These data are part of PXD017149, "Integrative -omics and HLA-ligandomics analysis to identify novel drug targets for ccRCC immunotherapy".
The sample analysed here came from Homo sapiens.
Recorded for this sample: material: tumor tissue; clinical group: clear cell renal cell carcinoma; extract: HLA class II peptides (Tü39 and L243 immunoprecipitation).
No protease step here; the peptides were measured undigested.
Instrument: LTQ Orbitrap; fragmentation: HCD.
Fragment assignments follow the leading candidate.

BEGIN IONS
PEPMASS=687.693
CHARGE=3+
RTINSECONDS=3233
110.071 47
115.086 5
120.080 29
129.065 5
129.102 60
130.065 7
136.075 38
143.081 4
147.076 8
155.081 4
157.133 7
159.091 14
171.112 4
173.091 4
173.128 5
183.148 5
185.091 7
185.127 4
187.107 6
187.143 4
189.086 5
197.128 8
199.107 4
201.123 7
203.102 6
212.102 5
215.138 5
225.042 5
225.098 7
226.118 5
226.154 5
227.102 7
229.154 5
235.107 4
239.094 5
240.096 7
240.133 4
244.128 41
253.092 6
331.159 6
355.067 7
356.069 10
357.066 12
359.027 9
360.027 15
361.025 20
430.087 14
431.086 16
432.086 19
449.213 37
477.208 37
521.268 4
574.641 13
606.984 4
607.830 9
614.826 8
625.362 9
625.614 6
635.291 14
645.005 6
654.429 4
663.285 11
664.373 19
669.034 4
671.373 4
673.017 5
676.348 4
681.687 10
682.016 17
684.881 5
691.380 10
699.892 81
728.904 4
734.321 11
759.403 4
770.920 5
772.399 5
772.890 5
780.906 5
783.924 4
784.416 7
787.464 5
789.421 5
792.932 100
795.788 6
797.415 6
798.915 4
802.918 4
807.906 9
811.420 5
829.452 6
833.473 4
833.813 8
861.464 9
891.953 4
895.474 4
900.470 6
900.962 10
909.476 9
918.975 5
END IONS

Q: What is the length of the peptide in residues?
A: The peptide has 18 residues.

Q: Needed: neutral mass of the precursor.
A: The neutral mass is 2060.057 Da, from (m/z − 1.00728) × 3.

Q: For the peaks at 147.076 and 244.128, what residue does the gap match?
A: A residue mass of 97.053, that of proline (P), matches the observed gap of 97.052.

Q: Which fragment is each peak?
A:
mz,ion
110.071,immonium H
129.065,y1-H2O
147.076,y1
155.081,internal TA-H2O
157.133,internal AL-CO
159.091,immonium W
171.112,internal AV
173.091,internal TA
185.091,internal SP
185.127,internal AL
187.107,internal VS
187.143,internal LT-CO
197.128,a2
215.138,internal LT
225.098,internal DH-CO
226.118,y2-H2O
227.102,y2-NH3
244.128,y2
253.092,internal DH
331.159,y3
449.213,a4
477.208,b4
574.641,y15+++
607.830,y11++
635.291,a5
663.285,b5
664.373,y12++
681.687,precursor-H2O+++
682.016,precursor-NH3+++
691.380,y13-NH3++
699.892,y13++
734.321,b6
780.906,b13++
783.924,y14-H2O++
784.416,y14-NH3++
792.932,y14++
807.906,b14-NH3++
829.452,y8
861.464,y15++
900.470,b16-H2O++
900.962,b16-NH3++
909.476,b16++
918.975,y16++

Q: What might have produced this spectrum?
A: [-17.0265]-QLDHWALTQRTARAVSPQ
Confidence: firm